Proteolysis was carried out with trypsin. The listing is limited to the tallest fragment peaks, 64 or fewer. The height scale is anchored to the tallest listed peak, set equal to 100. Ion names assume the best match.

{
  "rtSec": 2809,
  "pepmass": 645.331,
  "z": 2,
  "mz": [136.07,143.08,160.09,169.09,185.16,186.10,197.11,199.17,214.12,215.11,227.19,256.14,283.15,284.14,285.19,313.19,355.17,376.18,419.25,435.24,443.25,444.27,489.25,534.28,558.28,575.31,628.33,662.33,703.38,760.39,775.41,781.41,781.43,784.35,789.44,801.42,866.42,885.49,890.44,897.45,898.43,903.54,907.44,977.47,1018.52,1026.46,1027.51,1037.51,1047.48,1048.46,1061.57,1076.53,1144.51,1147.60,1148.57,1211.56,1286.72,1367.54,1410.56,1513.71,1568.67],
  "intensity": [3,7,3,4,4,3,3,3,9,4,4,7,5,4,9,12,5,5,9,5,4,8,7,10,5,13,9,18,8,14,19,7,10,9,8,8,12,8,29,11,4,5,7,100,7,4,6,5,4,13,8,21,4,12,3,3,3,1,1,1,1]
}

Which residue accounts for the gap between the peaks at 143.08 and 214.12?
The spacing comes out at 71.04. That corresponds to alanine (A), residue mass 71.04.

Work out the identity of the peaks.
977.47,y(8)
890.44,y(7)
1076.53,y(9)
775.41,y(6)
662.33,y(5)
313.19,b(4)
1147.60,y(10)
534.28,y(4)
419.25,y(3)
285.19,a(4)
214.12,b(3)
628.33,b(7)
143.08,b(2)
489.25,y(8)^2+

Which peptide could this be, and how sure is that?
AAAVSDIQDLMR
Posterior probability: 0.90

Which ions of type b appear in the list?
b2, b3, b4 and b7.

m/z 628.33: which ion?
It is b(7) at m/z 628.33: the first 7 residues (AAAVSDI), charge 1+.